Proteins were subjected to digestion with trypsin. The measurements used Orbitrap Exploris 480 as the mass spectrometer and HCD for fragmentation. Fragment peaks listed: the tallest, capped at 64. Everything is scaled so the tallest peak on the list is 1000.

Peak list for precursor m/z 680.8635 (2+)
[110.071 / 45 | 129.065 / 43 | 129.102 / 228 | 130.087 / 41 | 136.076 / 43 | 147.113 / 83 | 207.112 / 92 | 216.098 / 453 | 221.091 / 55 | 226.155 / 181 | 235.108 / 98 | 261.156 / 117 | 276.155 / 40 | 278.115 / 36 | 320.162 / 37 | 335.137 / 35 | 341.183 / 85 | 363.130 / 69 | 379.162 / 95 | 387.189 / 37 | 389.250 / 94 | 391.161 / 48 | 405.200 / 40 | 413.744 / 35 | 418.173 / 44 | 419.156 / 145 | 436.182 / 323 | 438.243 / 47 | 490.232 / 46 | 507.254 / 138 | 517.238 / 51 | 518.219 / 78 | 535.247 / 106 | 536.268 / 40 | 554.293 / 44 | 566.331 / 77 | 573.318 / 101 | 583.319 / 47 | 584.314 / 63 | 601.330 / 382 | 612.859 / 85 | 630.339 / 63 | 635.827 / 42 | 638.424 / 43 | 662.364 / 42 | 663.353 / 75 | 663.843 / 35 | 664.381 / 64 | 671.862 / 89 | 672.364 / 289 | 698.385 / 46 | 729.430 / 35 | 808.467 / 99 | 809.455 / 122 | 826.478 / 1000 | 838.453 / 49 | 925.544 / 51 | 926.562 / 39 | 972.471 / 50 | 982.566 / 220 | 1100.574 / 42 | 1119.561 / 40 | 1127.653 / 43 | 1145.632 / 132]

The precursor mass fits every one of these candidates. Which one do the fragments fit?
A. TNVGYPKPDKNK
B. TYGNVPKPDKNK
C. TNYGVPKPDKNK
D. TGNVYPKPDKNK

Choose C, TNYGVPKPDKNK.

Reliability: 99%
Marked peaks:
y1: 147.113
y2: 261.156
y3: 389.250
y5: 601.330
y6: 729.430
y7: 826.478
y7++: 413.744
y8: 925.544
y9: 982.566
y10: 1145.632
y10++: 573.318
y11++: 630.339
b2: 216.098
b3: 379.162
b4: 436.182
b5: 535.247
b9: 972.471
b10: 1100.574
y1-H2O: 129.102
y1-NH3: 130.087
y5-H2O: 583.319
y7-H2O: 808.467
y7-NH3: 809.455
b4-H2O: 418.173
b4-NH3: 419.156
b5-H2O: 517.238
b5-NH3: 518.219
a5: 507.254
p-H2O++: 671.862
YG internal: 221.091
PK internal: 226.155
NY internal: 278.115
YGV internal: 320.162
NYG internal: 335.137
KPD internal: 341.183
PKPDK internal: 566.331
immonium Y: 136.076